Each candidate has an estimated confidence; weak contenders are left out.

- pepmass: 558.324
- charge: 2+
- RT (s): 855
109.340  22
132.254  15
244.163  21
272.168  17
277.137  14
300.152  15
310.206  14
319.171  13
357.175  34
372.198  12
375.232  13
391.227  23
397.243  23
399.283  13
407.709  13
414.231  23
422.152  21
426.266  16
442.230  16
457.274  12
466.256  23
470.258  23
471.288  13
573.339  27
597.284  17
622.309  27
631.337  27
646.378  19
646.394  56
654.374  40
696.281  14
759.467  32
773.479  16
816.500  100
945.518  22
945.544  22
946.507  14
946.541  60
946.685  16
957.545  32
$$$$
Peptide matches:
1. (+57.02)-IEGLLAAFPK	85%
2. none of these	15%
Modifications: carbamidomethylation on the N-terminus
Formula: C53H86N12O14
Calculated mass: 1114.6386 Da
Bond coverage: 7 of 9
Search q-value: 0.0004
Protein match: Coatomer subunit delta (Arcn1, Q5XJY5)
Protein positions: 29-38
Order not fixed by the main ion series: L5-A6, P9-K10
Identified fragments: 816.50 (y8), 646.39 (y6), 654.37 (b6), 357.18 (b3), 759.47 (y7), 391.23 (y3), 470.26 (b4), 945.54 (y9), 244.16 (y2), 300.15 (b2)

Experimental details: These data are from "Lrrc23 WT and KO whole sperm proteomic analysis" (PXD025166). The sample material stems from Mus musculus. The sample: material: sperm; genotype: wild type; extract: urea lysate, trypsin digest. Digestion enzyme: trypsin. The experiment used timsTOF Pro as its mass spectrometer.